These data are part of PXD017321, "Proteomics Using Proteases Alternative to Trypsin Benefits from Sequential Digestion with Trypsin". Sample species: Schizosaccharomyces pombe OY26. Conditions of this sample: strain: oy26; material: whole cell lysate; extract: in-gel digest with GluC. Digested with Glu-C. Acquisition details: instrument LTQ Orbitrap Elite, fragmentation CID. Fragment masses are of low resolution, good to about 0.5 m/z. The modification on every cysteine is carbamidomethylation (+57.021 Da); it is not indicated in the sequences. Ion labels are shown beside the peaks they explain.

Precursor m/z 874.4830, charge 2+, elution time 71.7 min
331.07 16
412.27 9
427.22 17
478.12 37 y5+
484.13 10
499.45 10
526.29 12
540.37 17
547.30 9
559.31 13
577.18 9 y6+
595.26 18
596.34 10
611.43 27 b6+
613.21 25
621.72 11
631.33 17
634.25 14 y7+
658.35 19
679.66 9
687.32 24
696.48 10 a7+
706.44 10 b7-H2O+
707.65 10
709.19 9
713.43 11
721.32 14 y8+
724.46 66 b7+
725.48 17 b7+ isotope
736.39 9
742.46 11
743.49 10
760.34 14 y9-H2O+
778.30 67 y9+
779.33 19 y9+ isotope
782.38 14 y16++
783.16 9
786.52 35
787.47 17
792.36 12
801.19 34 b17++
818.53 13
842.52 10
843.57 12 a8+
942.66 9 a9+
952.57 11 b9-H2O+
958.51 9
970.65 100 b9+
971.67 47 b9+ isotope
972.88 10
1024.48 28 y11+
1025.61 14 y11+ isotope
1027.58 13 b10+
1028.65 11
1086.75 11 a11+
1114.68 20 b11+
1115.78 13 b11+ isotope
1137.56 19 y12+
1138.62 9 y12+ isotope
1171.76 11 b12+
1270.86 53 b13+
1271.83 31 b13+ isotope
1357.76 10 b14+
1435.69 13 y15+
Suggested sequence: LAKKGILFVGSGVSGGEE
Confidence in the match: confident
Next best: -
Modifications: none | Formula: C78H130N20O25 | Calculated mass: 1746.9516 Da | Share of listed intensity explained: 64% | Neutral mass: 1746.951 Da